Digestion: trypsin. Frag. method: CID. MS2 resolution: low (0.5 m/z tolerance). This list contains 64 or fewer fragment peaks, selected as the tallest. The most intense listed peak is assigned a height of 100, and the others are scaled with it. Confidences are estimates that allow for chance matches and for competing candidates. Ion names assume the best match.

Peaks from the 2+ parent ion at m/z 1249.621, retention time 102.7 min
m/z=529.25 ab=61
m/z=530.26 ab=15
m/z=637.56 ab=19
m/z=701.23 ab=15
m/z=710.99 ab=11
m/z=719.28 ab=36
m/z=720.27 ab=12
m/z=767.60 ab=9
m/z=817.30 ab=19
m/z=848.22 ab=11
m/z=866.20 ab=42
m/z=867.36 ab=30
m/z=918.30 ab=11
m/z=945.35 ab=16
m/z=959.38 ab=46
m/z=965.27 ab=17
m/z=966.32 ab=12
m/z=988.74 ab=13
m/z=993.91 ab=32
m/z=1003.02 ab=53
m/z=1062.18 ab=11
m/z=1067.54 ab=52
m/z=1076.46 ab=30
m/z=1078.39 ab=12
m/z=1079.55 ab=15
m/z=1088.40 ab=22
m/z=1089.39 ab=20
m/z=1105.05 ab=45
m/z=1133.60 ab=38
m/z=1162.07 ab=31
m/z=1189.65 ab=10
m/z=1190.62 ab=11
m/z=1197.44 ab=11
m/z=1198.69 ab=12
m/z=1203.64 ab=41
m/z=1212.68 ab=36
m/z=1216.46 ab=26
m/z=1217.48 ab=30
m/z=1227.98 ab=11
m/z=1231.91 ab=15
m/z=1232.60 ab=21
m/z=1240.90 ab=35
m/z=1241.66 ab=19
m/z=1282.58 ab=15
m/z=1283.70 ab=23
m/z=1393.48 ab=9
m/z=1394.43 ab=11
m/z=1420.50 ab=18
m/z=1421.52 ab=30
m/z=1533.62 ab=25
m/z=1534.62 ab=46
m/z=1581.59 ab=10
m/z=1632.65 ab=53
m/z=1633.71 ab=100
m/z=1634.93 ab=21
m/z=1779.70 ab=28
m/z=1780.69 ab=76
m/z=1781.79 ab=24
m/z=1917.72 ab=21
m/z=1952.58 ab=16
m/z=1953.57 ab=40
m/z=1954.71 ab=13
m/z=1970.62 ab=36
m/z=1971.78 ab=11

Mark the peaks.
{"y8": 719.28, "y9": 866.20, "y10": 965.27, "y11": 1078.39, "y13": 1282.58, "b3": 529.25, "b5": 817.30, "b6": 918.30, "b8": 1088.40, "b9": 1216.46, "b11": 1420.50, "b12": 1533.62, "b13": 1632.65, "b14": 1779.70, "y8-H2O": 701.23, "y9-H2O": 848.22, "y14-NH3": 1393.48, "precursor-H2O++": 1240.90, "b3 13C": 530.26, "y8 13C": 720.27, "y9 13C": 867.36, "y10 13C": 966.32, "b8 13C": 1089.39}

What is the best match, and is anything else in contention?
[TMT6plex]-LADQC[Carbamidomethyl]TGLQGFLVFHSFGGGTG, probability 99%